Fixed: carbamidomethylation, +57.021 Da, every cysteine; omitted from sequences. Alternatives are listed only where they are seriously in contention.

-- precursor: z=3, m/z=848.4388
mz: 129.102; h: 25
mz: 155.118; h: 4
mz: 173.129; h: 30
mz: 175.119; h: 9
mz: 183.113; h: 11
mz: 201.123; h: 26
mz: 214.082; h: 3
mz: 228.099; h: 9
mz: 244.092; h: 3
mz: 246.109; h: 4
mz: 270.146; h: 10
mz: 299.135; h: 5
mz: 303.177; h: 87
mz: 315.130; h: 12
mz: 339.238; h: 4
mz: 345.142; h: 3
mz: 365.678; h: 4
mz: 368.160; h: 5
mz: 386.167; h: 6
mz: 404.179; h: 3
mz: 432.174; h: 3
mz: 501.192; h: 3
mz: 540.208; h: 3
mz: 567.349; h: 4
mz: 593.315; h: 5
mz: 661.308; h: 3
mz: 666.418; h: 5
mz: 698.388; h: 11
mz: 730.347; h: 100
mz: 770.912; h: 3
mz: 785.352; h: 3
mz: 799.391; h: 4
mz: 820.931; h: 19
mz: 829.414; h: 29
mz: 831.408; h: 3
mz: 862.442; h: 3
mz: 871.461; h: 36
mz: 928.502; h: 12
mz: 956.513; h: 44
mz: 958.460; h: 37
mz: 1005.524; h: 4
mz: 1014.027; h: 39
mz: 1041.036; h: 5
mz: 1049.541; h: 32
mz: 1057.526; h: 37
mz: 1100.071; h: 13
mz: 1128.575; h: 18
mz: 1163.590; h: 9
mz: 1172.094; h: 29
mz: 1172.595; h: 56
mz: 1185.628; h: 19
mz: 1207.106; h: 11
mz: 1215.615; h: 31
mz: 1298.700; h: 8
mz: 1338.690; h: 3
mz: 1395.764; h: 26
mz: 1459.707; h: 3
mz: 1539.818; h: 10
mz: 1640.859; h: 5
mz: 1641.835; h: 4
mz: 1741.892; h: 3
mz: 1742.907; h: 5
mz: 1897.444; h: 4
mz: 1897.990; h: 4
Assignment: ISSGTADGLTTGSPIKVEVPNTDQR - 0.99
Monoisotopic mass: 2542.2875 Da | Share of listed intensity explained: 88% | Bonds covered: 19 of 24 | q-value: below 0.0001 | Order taken from the database: G8-L9, G12-S13, P20-D23
Matched peaks:
- y6, 730.35
- y2, 303.18
- y23(2+) isotope, 1172.60
- y18(2+), 956.51
- y19(2+), 1014.03
- y8, 958.46
- y9, 1057.53
- y16(2+), 871.46
- y20(2+), 1049.54
- y24(2+), 1215.62
- a2, 173.13
- y23(2+), 1172.09
- y7, 829.41
- b2, 201.12
- y12, 1395.76
- y10, 1185.63
- y15(2+), 820.93
- y22(2+), 1128.58
- y21(2+), 1100.07
- y24-17(2+), 1207.11
- b2-18, 183.11
- y12(2+), 698.39
- y14, 1539.82
- b3-18, 270.15
- y1, 175.12
- y23-17(2+), 1163.59
- internal SGT-18, 228.10
- y11, 1298.70
- internal PIKVEV, 666.42
- y20-17(2+), 1041.04
- y16 isotope, 1742.91
- y10(2+), 593.32
- y15, 1640.86
- y19-17(2+), 1005.52
- internal SGT, 246.11
- y6(2+), 365.68
- internal PIKVE, 567.35
- internal PIK, 339.24
- y16, 1741.89
- internal DQ, 244.09
- y16-18(2+), 862.44
- internal TDQ, 345.14

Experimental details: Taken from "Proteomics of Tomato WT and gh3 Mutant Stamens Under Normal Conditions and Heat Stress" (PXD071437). Species of origin: Solanum lycopersicum. Protease: trypsin. The mass spectrometer used for acquisition was Q Exactive.